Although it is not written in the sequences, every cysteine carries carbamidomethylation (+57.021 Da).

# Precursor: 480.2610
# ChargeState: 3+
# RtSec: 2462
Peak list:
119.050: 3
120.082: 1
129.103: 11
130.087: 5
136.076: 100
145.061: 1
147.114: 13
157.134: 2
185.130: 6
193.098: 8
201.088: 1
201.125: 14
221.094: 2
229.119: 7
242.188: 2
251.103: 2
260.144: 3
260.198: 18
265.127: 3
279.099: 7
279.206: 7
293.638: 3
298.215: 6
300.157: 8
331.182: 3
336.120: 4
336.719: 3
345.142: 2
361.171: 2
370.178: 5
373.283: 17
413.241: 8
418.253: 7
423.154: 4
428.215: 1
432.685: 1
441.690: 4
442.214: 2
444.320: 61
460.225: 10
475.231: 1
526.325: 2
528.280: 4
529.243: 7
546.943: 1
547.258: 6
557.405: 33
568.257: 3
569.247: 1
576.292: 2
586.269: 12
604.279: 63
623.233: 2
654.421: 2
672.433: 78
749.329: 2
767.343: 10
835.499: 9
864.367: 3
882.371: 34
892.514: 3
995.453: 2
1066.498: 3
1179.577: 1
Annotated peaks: y1 +K (147.114); y2 +L (260.198); y3 +L (373.283); y4 +A (444.320); y5 +I (557.405); y5++ (279.206); y6 +D (672.433); y6++ (336.719); y7 +Y (835.499); y7++ (418.253); y8 +G (892.514); b2 +KM (260.144); b3 +A (331.182); b4 +E (460.225); b5 +S (547.258); b6 +G (604.279); b7 +Y (767.343); b8 +D (882.371); b8++ (441.690); b9 +I (995.453); b10 +A (1066.498); b11 +L (1179.577); y1-H2O (129.103); y1-NH3 (130.087); y2-H2O (242.188); y6-H2O (654.421); b4-H2O (442.214); b5-H2O (529.243); b5-H2O++ (265.127); b6-H2O (586.269); b6-H2O++ (293.638); b7-H2O (749.329); b8-H2O (864.367); b8-H2O++ (432.685); internal-SG (145.061); internal-IA-CO (157.134); internal-IA (185.130); internal-GY-CO (193.098); internal-AE (201.088); internal-DI-CO (201.125); internal-GY (221.094); internal-DI (229.119); internal-YD-CO (251.103); internal-YD (279.099); internal-IAL (298.215); internal-DIA (300.157); internal-GYD (336.120); internal-AESG (345.142); internal-DIAL (413.241); internal-SGYD (423.154); Y immonium (136.076)
Assignment: KMAESGYDIALLK (very high)
PTMs: none; Chemical formula: C64H107N15O20S; Matched intensity: 95%; Backbone bonds with an ion: 11 of 12; Source protein: Coagulation factor XI (F11, P03951); Neutral mass: 1437.761 Da; Residues the ladder does not order: K1-M2

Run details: This one is from Homo sapiens. Note that fragmentation was by HCD.